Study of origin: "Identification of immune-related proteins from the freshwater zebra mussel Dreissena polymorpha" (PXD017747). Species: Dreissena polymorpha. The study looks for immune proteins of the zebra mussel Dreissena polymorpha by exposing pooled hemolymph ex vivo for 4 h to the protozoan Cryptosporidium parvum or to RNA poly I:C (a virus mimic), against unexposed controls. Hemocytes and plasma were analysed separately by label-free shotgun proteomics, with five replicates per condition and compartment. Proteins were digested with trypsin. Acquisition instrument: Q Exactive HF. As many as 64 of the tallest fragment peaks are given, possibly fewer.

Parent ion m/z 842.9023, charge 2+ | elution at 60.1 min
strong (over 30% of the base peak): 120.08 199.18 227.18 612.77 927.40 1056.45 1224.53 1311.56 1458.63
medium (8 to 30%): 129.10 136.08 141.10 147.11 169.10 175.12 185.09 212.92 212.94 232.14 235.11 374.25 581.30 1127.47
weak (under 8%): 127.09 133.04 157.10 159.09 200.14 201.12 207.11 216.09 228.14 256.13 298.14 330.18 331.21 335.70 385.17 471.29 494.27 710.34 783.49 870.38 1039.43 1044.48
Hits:
  IIFSPAEGC[Carbamidomethyl]ESYVGR (very strong)
Elemental formula: C74H113N19O24S | Calculated monoisotopic mass: 1683.7927 Da | Mass error: -1.5 ppm | Explained intensity: 88% | Bond coverage: 13 of 14 | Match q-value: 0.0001 | Species: Dreissena polymorpha
Interpreted peaks: 1224.53 = y11, 199.18 = a2, 227.18 = b2, 927.40 = y8, 120.08 = immonium F, 1458.63 = y13, 612.77 = y11++, 1311.56 = y12, 1056.45 = y9, 136.08 = immonium Y, 129.10 = internal-VG-CO, 175.12 = y1, 1127.47 = y10, 232.14 = y2, 141.10 = internal-PA-CO, 169.10 = internal-PA, 581.30 = y5, 235.11 = internal-FS, 374.25 = b3, 185.09 = internal-SP, 494.27 = y4, 331.21 = y3, 157.10 = internal-VG, 870.38 = y7, 298.14 = internal-PAE, 710.34 = y6, 256.13 = internal-SPA, 385.17 = internal-SPAE, 207.11 = internal-FS-CO, 133.04 = immonium C(cam)